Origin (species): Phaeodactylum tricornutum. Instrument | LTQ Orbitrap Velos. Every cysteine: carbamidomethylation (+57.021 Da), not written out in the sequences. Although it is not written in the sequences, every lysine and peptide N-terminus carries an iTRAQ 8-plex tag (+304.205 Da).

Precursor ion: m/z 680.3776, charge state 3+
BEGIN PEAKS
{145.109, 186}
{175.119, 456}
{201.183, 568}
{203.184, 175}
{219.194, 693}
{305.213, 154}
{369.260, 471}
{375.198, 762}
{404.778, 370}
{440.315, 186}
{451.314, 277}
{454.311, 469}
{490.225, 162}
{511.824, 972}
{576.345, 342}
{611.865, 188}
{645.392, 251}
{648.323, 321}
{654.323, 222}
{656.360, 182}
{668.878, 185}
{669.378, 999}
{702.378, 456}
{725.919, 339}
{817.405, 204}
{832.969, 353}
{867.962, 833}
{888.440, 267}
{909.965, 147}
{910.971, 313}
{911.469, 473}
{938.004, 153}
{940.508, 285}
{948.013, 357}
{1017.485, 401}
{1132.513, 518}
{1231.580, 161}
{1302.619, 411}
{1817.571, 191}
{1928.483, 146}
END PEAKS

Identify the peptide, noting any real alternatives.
{"KAVDEADLVDAER": 0.99}

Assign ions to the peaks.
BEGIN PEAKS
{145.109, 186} unknown
{175.119, 456} y1+
{201.183, 568} unknown
{203.184, 175} unknown
{219.194, 693} unknown
{305.213, 154} tag ion
{369.260, 471} b1++
{375.198, 762} y3+
{404.778, 370} b2++
{440.315, 186} unknown
{451.314, 277} unknown
{454.311, 469} b3++
{490.225, 162} y4+
{511.824, 972} b4++
{576.345, 342} b5++
{611.865, 188} b6++
{645.392, 251} unknown
{648.323, 321} unknown
{654.323, 222} unknown
{656.360, 182} unknown
{668.878, 185} unknown
{669.378, 999} b7++
{702.378, 456} y6+
{725.919, 339} b8++
{817.405, 204} y7+
{832.969, 353} b10++
{867.962, 833} unknown
{888.440, 267} y8+
{909.965, 147} unknown
{910.971, 313} unknown
{911.469, 473} unknown
{938.004, 153} unknown
{940.508, 285} unknown
{948.013, 357} unknown
{1017.485, 401} y9+
{1132.513, 518} y10+
{1231.580, 161} y11+
{1302.619, 411} y12+
{1817.571, 191} unknown
{1928.483, 146} unknown
END PEAKS

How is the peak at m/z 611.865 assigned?
It is b6++ at m/z 611.865: the first 6 residues (KAVDEA), charge 2+.

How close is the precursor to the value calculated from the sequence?
Calc. m/z 680.3791, error -2.3 ppm.